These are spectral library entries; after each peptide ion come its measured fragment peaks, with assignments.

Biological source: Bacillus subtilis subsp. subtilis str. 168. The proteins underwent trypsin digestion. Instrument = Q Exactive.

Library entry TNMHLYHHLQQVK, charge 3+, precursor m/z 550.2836
(101.071, 6%) [Imm-Q]
(104.053, 4%) [Imm-M]
(110.072, 100%) [Imm-H]
(111.495, 2%)
(113.035, 7%)
(129.066, 21%)
(129.103, 32%) [y1-18]
(130.087, 24%) [y1-17]
(147.113, 26%) [y1]
(150.348, 2%)
(166.061, 3%)
(170.093, 3%)
(171.076, 7%)
(173.092, 3%)
(175.120, 6%)
(188.103, 6%) [a2]
(198.088, 5%) [b2-18]
(210.226, 22%)
(216.098, 48%) [b2]
(223.155, 13%) [internal HL-28]
(239.094, 3%)
(241.113, 3%) [internal MH-28]
(246.181, 9%) [y2]
(251.151, 18%) [internal HL]
(269.105, 13%) [internal MH]
(274.187, 7%)
(286.092, 4%)
(301.129, 4%) [internal YH]
(374.242, 3%) [y3]
(376.723, 7%) [y6(2+)]
(382.192, 6%) [internal MHL]
(423.127, 3%)
(484.196, 5%) [b4]
(484.290, 3%) [y4-18]
(485.274, 6%) [y4-17]
(486.268, 24%)
(544.613, 3%) [p-17(3+)]
(579.305, 2%)
(583.328, 3%) [y9(2+)]
(597.277, 8%) [b5]
(615.381, 14%) [y5]
(652.351, 3%)
(701.092, 4%)
(752.438, 11%) [y6]
(760.346, 5%) [b6]
(779.891, 3%)
(801.401, 3%)
(889.498, 5%) [y7]
(897.402, 5%) [b7]
Match probability: 99%

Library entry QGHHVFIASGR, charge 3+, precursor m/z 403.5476
(110.071, 56%) [Imm-H]
(120.081, 95%) [Imm-F]
(158.093, 18%) [a2]
(175.119, 33%) [y1]
(213.034, 11%)
(302.147, 13%) [y3-17]
(319.173, 32%) [y3]
(351.782, 11%)
(390.208, 100%) [y4]
(415.180, 23%)
(443.180, 33%) [b4-17]
(464.839, 11%)
(503.293, 35%) [y5]
(542.254, 32%) [b5-17]
(582.742, 13%)
(650.368, 22%) [y6]
(746.863, 20%)
(1193.254, 14%)
Match probability: 99%

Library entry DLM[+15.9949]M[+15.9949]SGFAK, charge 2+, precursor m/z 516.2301
(110.072, 5%)
(120.045, 5%)
(126.928, 6%)
(129.102, 100%) [y1-18]
(130.087, 6%) [y1-17]
(147.113, 13%) [y1]
(161.071, 7%)
(175.118, 7%)
(185.091, 6%)
(191.081, 6%)
(200.034, 5%)
(201.124, 87%) [a2]
(202.977, 5%)
(211.986, 17%)
(229.118, 10%) [b2]
(230.112, 5%)
(295.911, 5%)
(310.975, 7%)
(319.171, 7%)
(373.924, 15%)
(375.235, 13%)
(418.825, 5%)
(444.961, 21%)
(450.777, 5%)
(509.273, 12%) [y5]
(577.284, 7%)
(656.319, 5%) [y6]
(674.346, 59%)
(739.346, 12%) [y7-64]
(823.416, 6%)
Match probability: 99%

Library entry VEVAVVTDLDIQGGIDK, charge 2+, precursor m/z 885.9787
(102.055, 12%) [Imm-E]
(110.072, 13%)
(120.081, 20%)
(121.116, 6%)
(129.102, 22%) [y1-18]
(130.086, 9%) [y1-17]
(136.076, 26%)
(138.092, 9%)
(143.118, 11%) [internal VA-28]
(147.113, 21%) [y1]
(159.090, 5%)
(171.112, 34%) [internal VA]
(171.149, 5%) [internal VV-28]
(175.119, 6%)
(183.114, 7%)
(185.128, 6%)
(187.072, 8%)
(197.128, 5%)
(199.146, 4%) [internal VV]
(201.124, 26%) [a2]
(214.120, 8%)
(214.155, 13%) [internal IQ-28]
(215.139, 6%)
(223.592, 5%)
(225.161, 4%)
(227.176, 6%)
(229.118, 100%) [b2]
(230.118, 6%)
(242.150, 11%) [internal IQ]
(245.127, 7%)
(246.154, 11%)
(270.182, 22%) [internal VAV]
(300.156, 24%) [internal EVA]
(328.186, 39%) [b3]
(369.245, 5%)
(371.228, 9%) [a4]
(399.224, 69%) [b4]
(453.270, 7%)
(470.298, 8%) [a5]
(489.268, 13%) [y5]
(498.292, 28%) [b5]
(600.299, 5%) [y6-17]
(617.324, 9%) [y6]
(730.411, 15%) [y7]
(845.437, 8%) [y8]
(958.521, 12%) [y9]
(975.813, 5%)
(1073.544, 13%) [y10]
(1170.626, 6%)
(1174.587, 53%) [y11]
(1273.666, 44%) [y12]
(1274.653, 28%)
(1372.716, 13%) [y13]
(1443.748, 14%)
(1444.772, 9%)
Match probability: 99%